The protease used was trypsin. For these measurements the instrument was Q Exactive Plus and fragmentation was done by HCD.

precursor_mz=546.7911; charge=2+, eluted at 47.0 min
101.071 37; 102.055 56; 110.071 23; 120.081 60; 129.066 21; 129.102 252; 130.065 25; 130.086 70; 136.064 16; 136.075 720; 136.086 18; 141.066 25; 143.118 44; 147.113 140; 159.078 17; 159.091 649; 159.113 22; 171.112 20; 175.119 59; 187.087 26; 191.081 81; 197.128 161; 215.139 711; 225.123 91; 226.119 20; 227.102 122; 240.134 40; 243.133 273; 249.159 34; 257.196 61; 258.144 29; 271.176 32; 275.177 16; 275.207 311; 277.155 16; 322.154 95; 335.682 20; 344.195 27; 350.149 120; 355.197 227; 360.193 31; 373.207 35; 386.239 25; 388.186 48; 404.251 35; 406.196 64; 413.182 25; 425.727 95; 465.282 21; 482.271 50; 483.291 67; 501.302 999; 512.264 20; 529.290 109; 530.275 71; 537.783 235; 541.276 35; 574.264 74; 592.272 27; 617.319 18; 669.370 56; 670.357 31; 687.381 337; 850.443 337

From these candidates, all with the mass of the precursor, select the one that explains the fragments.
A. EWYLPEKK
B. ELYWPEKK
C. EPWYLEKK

ELYWPEKK, listed as B.

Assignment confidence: 0.99
Explained peaks: y4 = 501.302, immonium Y = 136.075, a2 = 215.139, immonium W = 159.091, y6 = 850.443, y5 = 687.381, y2 = 275.207, b2 = 243.133, y1-H2O = 129.102, precursor-H2O++ = 537.783, internal PEK = 355.197, y1 = 147.113, internal PE = 227.102, internal YW = 350.149, y6++ = 425.727, internal YW-CO = 322.154, b2-H2O = 225.123, b4-H2O = 574.264, y1-NH3 = 130.086, y4-H2O = 483.291, b3 = 406.196, y2-H2O = 257.196, a1 = 102.055, y5-H2O = 669.370, y7++ = 482.271, b3-H2O = 388.186, internal EK-H2O = 240.134, internal WPEK = 541.276, y3 = 404.251, internal LY-CO = 249.159, y5-NH3 = 670.357, internal EK = 258.144, y5++ = 344.195, b4 = 592.272, y3-H2O = 386.239, internal WPE = 413.182, y5-NH3++ = 335.682, internal LY = 277.155